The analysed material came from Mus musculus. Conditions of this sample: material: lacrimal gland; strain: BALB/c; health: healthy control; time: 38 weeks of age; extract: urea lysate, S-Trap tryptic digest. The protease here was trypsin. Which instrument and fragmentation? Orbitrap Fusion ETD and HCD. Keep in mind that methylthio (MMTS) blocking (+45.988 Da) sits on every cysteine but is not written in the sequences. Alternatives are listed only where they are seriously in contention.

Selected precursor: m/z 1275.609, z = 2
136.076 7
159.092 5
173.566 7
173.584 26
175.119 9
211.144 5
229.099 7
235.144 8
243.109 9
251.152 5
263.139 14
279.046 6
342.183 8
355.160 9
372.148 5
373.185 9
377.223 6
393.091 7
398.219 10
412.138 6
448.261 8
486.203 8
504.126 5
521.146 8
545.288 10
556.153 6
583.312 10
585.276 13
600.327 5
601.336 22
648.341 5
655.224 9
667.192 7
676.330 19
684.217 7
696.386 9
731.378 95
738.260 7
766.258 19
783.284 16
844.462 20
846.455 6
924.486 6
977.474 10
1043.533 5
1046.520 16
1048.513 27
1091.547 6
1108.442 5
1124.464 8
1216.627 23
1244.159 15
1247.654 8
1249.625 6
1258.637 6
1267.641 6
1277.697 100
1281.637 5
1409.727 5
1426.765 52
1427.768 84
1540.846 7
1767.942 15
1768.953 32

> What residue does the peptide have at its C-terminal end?
Lysine, K.

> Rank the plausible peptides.
VYCENQPMLPIGLSDIPGEAMVK (99%)

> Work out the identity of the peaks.
377.223 y3 | 448.261 y4 | 731.378 y7 | 844.462 y8 | 1046.520 y10 | 1216.627 y12 | 1426.765 y14 | 1767.942 y17 | 263.139 b2 | 412.138 b3 | 655.224 b5 | 783.284 b6 | 1124.464 b9 | 1409.727 y14-NH3 | 766.258 b6-NH3 | 235.144 a2 | 342.183 internal PML | 355.160 internal PGEA | 393.091 internal CEN | 486.203 internal PGEAM | 521.146 internal CENQ | 556.153 internal YCEN | 583.312 internal PIGLSD | 585.276 internal PGEAMV | 136.076 Y immonium | 1427.768 y14 isotope | 1768.953 y17 isotope